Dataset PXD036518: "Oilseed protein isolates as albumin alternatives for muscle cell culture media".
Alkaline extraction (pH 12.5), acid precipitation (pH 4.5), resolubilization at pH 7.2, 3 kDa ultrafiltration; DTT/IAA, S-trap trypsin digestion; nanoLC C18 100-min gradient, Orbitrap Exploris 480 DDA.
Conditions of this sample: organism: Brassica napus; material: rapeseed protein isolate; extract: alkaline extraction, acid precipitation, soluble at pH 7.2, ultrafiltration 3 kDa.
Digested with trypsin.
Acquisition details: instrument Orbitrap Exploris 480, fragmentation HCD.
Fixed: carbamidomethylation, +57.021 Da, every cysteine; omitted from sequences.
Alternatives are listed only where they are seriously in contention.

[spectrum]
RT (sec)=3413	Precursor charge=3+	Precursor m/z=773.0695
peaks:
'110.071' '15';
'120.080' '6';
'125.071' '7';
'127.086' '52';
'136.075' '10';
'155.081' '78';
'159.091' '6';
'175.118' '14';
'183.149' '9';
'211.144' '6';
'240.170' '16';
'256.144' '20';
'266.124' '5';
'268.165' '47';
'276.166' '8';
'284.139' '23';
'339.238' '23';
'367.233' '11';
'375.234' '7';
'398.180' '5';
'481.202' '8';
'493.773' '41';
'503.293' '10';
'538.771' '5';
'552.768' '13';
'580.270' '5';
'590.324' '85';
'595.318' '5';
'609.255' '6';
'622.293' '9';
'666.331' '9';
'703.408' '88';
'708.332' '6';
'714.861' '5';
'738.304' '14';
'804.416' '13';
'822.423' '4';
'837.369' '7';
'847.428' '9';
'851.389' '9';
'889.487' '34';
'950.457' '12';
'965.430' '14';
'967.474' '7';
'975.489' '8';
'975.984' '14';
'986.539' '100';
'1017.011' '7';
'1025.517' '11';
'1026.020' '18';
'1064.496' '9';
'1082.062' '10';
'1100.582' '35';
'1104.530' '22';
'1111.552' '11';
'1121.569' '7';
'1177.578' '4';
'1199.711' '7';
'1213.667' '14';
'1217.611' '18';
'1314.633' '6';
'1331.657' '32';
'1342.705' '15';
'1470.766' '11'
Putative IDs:
  GPLVDEVHQQ[+0.9840]INPWISQVTR	firm, 98%
Mods: deamidation on Q10
Chemical formula: C103H161N29O32
Monoisotopic mass: 2316.1862 Da
Precursor error: +0.2 ppm
Matched intensity: 86%
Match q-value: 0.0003
Neutral mass: 2316.187 Da
Peak identities: immonium H (110.071) | a2+ (127.086) | b2+ (155.081) | immonium W (159.091) | y1+ (175.118) | int(PL-CO) (183.149) | int(PL) (211.144) | a3+ (240.170) | int(PW-CO) (256.144) | int(HQ) (266.124) | b3+ (268.165) | y2+ (276.166) | int(PW) (284.139) | a4+ (339.238) | b4+ (367.233) | y3+ (375.234) | int(NPW) (398.180) | int(DEVH) (481.202) | y8++ (493.773) | y4+ (503.293) | b10++ (552.768) | y5+ (590.324) | b12++ (666.331) | y6+ (703.408) | b13++ (714.861) | y13++ (804.416) | b8+ (847.428) | y7+ (889.487) | y16-NH3++ (967.474) | b9+ (975.489) | y16++ (975.984) | y8+ (986.539) | y17-NH3++ (1017.011) | y17++ (1025.517) | y17++ isotope (1026.020) | y18++ (1082.062) | y9+ (1100.582) | b10+ (1104.530) | y10+ (1213.667) | b11+ (1217.611) | b12-NH3+ (1314.633) | b12+ (1331.657) | y11+ (1342.705) | y12+ (1470.766)